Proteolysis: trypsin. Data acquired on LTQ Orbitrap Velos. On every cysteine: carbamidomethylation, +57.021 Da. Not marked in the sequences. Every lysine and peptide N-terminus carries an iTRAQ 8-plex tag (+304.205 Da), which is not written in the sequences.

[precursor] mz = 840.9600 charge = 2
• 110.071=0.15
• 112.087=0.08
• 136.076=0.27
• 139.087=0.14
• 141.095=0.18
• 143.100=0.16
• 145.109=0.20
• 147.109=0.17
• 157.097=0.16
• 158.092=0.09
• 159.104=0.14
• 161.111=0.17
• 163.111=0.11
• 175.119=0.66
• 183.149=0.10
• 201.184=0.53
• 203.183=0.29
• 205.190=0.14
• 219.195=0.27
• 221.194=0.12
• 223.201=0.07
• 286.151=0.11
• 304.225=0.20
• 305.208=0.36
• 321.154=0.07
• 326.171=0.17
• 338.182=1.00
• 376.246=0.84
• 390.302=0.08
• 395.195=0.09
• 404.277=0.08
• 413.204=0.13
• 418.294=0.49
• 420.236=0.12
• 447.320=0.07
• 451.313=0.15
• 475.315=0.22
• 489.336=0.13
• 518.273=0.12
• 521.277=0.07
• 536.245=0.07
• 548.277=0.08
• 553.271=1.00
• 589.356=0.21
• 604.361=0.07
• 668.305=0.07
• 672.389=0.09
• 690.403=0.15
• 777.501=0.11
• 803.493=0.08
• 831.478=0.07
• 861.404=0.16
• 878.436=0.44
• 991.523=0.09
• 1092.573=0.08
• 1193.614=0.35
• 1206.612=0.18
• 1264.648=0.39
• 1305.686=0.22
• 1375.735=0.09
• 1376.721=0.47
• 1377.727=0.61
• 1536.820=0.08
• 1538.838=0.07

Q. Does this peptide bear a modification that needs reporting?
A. None to report.

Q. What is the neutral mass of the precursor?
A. In daltons, 1679.905, from (m/z − 1.00728) × 2.

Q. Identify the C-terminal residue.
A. Arginine, R.

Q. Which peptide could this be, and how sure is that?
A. AVNTLPLDSYQR, 99%

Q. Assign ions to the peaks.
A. 175.119 -> y1, 553.271 -> y4, 668.305 -> y5, 878.436 -> y7, 991.523 -> y8, 1092.573 -> y9, 1206.612 -> y10, 1305.686 -> y11, 376.246 -> b1, 475.315 -> b2, 589.356 -> b3, 690.403 -> b4, 803.493 -> b5, 158.092 -> y1-NH3, 286.151 -> y2-NH3, 536.245 -> y4-NH3, 861.404 -> y7-NH3, 672.389 -> b4-H2O, 447.320 -> a2, 326.171 -> internal-PLD, 413.204 -> internal-PLDS, 112.087 -> immonium R-NH3, 136.076 -> immonium Y

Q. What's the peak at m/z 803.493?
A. m/z: 803.493 | Ion: b5 | Description: the first 5 residues (AVNTL), charge 1+

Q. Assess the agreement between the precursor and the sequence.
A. The mass error is -5.6 ppm, as the calculated m/z is 840.9647.

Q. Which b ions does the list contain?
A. b1, b2, b3, b4 and b5.